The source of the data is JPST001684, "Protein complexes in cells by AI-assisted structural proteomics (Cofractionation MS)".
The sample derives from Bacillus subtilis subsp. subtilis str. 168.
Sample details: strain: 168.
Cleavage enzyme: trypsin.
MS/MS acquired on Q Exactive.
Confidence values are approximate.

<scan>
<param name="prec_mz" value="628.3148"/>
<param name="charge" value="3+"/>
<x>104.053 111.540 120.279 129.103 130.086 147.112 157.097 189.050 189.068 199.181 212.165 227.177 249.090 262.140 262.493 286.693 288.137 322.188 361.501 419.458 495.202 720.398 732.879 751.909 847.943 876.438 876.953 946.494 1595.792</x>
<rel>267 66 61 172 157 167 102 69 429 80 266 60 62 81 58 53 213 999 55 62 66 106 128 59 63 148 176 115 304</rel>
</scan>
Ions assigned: imm. M = 104.053; int GV-CO = 129.103; int GV = 157.097; b2 = 189.068; b3 = 288.137; y2 = 322.188; y6 = 720.398; y12++ = 732.879; y14++ = 847.943; y15++ = 876.438; y8 = 946.494; y13 = 1595.792
Match: MGVMFNRTPEGLLDFR
Confidence: fairly high, 90%
Modified residues: none | Chemical formula: C83H131N23O23S2 | Theoretical neutral mass: 1881.9230 Da | Cleavages seen: 7 of 15 | Protein match: Succinate dehydrogenase flavoprotein subunit (sdhA, P08065) | Protein's organism: Bacillus subtilis | Measured neutral mass: 1881.923 Da